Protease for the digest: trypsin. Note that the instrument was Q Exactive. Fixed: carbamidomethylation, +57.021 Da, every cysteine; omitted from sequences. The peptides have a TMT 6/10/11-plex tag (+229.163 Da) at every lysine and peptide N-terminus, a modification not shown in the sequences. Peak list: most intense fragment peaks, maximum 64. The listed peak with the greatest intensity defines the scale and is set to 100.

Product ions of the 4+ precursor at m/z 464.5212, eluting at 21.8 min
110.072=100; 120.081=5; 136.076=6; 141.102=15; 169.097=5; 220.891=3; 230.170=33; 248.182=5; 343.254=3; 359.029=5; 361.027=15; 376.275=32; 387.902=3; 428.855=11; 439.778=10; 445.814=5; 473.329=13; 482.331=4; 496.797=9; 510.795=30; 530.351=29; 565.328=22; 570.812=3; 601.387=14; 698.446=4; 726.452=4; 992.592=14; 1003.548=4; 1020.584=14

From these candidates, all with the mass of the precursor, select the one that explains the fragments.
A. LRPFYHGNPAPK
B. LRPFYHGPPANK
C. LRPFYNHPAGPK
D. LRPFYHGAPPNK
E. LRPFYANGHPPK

Option C, LRPFYNHPAGPK. Counting the matched b and y ions gives 3 for A, 2 for B, 8 for C, 2 for D and 3 for E.

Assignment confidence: high
Ion assignments:
110.072 → imm. H
120.081 → imm. F
136.076 → imm. Y
141.102 → int. PA-CO
169.097 → int. PA
230.170 → intact tag
343.254 → b1
376.275 → y1
473.329 → y2
482.331 → b2-NH3
510.795 → b6²⁺
530.351 → y3
570.812 → b7-NH3²⁺
601.387 → y4
698.446 → y5
726.452 → b4-NH3
992.592 → a6
1003.548 → b6-NH3
1020.584 → b6